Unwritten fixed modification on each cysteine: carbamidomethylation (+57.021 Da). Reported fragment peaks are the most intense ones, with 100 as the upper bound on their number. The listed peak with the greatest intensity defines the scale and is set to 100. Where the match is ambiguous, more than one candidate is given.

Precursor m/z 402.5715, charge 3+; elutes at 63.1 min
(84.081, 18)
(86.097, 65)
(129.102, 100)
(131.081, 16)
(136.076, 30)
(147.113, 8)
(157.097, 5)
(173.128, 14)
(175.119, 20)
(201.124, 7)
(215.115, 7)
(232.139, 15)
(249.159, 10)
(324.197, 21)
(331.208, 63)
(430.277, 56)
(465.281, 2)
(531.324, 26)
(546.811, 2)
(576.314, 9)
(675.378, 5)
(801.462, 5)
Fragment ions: 84.081 (imm K-NH3), 86.097 (imm L/I), 129.102 (internal VG-CO), 136.076 (imm Y), 157.097 (internal VG), 173.128 (internal VT-CO), 175.119 (y1), 201.124 (internal VT), 215.115 (y2-NH3), 232.139 (y2), 249.159 (a2), 331.208 (y3), 430.277 (y4), 465.281 (y9++), 531.324 (y5), 546.811 (y10++), 576.314 (b5), 675.378 (b6), 801.462 (y8)
ID: LYKGNVTVVGR
Estimated confidence: high
Mods: none
Calculated monoisotopic mass: 1204.6928 Da
Error: -0.1 ppm
From protein: Argininosuccinate synthase (argG, P59604)
Measured neutral mass: 1204.693 Da

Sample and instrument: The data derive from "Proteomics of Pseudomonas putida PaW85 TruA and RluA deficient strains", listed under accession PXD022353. Sample: Pseudomonas putida KT2440. The sample: strain: PaW85 (KT2440 isogenic); material: whole cells; genotype: truA deletion; medium: M9 glucose + casamino acids; time: mid-log phase. Digestion was done with trypsin. Instrument for these spectra: LTQ Orbitrap XL.